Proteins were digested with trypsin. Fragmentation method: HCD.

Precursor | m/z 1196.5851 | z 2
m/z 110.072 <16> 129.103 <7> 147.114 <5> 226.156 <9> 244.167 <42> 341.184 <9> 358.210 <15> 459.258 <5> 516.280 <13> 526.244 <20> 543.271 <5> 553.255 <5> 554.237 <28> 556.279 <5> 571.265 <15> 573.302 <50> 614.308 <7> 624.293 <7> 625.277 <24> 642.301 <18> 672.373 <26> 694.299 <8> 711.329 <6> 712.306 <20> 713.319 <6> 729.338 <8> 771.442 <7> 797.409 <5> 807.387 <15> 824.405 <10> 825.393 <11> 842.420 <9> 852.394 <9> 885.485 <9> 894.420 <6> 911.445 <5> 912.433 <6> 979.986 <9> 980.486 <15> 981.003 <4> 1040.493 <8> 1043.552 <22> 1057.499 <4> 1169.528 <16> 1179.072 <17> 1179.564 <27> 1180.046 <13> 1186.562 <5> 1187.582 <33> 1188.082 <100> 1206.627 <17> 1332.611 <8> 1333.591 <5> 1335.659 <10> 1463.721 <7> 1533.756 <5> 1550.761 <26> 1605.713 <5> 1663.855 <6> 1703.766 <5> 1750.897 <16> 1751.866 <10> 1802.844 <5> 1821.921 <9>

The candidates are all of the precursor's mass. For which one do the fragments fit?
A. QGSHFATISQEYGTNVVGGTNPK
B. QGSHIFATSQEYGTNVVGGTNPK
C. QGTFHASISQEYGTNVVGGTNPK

Candidate C. b and y ion matches: 19 for A, 17 for B and 24 for C.

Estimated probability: 99%
Matched peaks:
ion	m/z
y1	147.114
y2	244.167
y3	358.210
y4	459.258
y5	516.280
y6	573.302
y7	672.373
y8	771.442
y9	885.485
y11	1043.552
y12	1206.627
y13	1335.659
y14	1463.721
y15	1550.761
y16	1663.855
y18	1821.921
y18(2+)	911.445
y19(2+)	979.986
b5	571.265
b6	642.301
b7	729.338
b8	842.420
b10	1057.499
b11	1186.562
y1-H2O	129.103
y2-H2O	226.156
y3-NH3	341.184
y6-NH3	556.279
b5-H2O	553.255
b5-NH3	554.237
b6-H2O	624.293
b6-NH3	625.277
b7-H2O	711.329
b7-NH3	712.306
b8-H2O	824.405
b8-NH3	825.393
b9-NH3	912.433
b10-NH3	1040.493
b11-NH3	1169.528
b12-NH3	1332.611
b16-NH3	1703.766
b16-NH3(2+)	852.394
b17-NH3	1802.844
a5	543.271
a6	614.308
precursor-H2O(2+)	1187.582
precursor-NH3(2+)	1188.082
imm. H	110.072
y19(2+)+i	980.486